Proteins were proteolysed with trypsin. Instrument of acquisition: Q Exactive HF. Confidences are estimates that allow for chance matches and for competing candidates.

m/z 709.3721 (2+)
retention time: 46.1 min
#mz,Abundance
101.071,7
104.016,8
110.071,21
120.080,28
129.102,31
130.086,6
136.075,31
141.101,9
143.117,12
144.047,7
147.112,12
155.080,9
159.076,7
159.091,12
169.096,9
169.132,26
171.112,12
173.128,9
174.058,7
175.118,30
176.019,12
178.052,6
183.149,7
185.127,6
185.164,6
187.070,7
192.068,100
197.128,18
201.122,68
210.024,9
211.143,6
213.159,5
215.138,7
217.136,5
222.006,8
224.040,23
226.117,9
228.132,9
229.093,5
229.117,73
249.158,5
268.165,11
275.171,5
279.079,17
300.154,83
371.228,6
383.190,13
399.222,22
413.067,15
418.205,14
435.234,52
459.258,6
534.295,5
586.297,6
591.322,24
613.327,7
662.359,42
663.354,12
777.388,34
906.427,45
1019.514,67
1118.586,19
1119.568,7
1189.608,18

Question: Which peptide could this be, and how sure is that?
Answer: DIAVLEDAGVPYR, probability 0.99

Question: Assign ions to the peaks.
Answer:
immonium Y: 136.075
internal-AV-CO: 143.117
internal-DA-CO: 159.076
internal-VP-CO: 169.132
internal-AV: 171.112
y1: 175.118
internal-IA: 185.127
internal-VL-CO: 185.164
internal-DA: 187.070
internal-VP: 197.128
a2: 201.122
internal-VL: 213.159
internal-AGV: 228.132
b2: 229.117
b3: 300.154
a4: 371.228
b4: 399.222
y3-NH3: 418.205
y3: 435.234
y5: 591.322
y6: 662.359
y7: 777.388
y8: 906.427
y9: 1019.514
y10: 1118.586
y11: 1189.608